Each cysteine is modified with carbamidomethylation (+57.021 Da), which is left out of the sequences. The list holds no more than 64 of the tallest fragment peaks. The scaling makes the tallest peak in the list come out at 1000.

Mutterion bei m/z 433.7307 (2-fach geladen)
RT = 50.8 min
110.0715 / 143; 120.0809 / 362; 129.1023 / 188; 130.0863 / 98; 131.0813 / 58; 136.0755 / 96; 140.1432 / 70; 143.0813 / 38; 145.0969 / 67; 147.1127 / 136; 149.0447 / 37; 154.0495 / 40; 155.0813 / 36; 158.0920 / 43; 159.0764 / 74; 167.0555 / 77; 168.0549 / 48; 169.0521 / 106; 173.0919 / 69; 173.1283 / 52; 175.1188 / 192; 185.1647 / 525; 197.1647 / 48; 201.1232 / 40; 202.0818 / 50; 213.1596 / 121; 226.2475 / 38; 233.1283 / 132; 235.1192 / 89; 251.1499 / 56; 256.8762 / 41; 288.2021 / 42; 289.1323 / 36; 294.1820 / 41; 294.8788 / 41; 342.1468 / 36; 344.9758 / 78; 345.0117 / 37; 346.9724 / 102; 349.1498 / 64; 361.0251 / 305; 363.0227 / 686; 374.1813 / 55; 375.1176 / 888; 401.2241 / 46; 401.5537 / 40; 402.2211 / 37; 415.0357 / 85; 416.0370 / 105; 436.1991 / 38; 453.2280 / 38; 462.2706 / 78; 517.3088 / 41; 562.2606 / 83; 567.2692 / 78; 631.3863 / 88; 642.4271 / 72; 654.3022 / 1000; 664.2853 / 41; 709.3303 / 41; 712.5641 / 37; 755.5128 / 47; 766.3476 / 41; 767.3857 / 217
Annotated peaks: y5 654.30, a2 185.16, imm(F) 120.08, y6 767.39, y1 175.12, b2 213.16, y4 567.27, int(SNF) 349.15, y1-NH3 158.09, y3-NH3 436.20, y3 453.23, y2-NH3 289.13
Leading candidate: VLSNFMR
How sure: 0.99
Modifications: none; Molecular formula: C38H63N11O10S; Precursor error: -1.3 ppm; Intensity explained: 35%; Backbone bonds with an ion: 5 of 6; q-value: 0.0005; Taxon: Phaffia rhodozyma; Precursor neutral mass: 865.447 Da; Residues whose order the peaks leave open: F5-M6

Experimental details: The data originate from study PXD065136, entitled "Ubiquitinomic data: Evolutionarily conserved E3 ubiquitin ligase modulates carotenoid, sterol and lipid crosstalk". Organism of origin: Phaffia rhodozyma. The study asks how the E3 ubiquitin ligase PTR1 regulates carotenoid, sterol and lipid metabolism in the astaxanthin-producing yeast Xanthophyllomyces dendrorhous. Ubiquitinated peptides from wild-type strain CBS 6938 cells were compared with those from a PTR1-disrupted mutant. Conditions of this sample: strain: CBS 6938; material: cells; time: 12 h culture; extract: K-ε-GG ubiquitin remnant peptide enrichment. Protein cleavage by trypsin. The spectra come from Q Exactive HF-X, and fragmentation was by HCD.